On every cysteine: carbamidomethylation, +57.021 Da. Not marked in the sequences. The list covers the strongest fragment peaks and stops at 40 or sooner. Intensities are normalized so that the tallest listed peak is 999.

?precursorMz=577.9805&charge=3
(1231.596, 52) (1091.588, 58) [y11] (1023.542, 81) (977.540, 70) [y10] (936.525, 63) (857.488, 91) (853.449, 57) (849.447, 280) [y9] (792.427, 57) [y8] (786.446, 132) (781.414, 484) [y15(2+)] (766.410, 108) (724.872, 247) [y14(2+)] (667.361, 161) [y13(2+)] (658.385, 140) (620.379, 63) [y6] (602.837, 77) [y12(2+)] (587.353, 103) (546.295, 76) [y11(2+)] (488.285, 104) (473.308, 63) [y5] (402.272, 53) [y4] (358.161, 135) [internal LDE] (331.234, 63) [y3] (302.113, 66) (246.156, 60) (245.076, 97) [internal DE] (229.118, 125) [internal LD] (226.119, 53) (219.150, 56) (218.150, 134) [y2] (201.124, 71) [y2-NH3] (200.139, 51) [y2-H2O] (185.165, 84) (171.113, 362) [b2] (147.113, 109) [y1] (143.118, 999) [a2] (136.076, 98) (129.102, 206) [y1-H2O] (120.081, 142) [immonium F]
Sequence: AVLDELNKGGDFAALAK
Conf.: 99%
Precursor mass error: -0.4 ppm | Cleavages seen: 14 of 16 | Protein match: Periplasmic chaperone PpiD (ppiD, P0ADY1) | Protein positions: 284-300 | Species: Escherichia coli | Measured neutral mass: 1730.920 Da | Order not fixed by the main ion series: A1-V2, G10-D11
Probable co-eluting peptide: YDEAPSNVAQAVIEAR (3+), giving 246.156 -> y2; 488.285 -> y4; 587.353 -> y5; 658.385 -> y6; 786.446 -> y7; 857.488 -> y8

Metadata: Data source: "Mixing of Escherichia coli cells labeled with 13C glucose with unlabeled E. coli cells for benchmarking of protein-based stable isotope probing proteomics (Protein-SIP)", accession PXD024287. Source organism: Escherichia coli. Recorded for this sample: strain: K-12; material: cell pellet; medium: M9 minimal medium with glucose. The digesting enzyme was trypsin. The instrument in this experiment was Q Exactive Plus; ions were fragmented by HCD.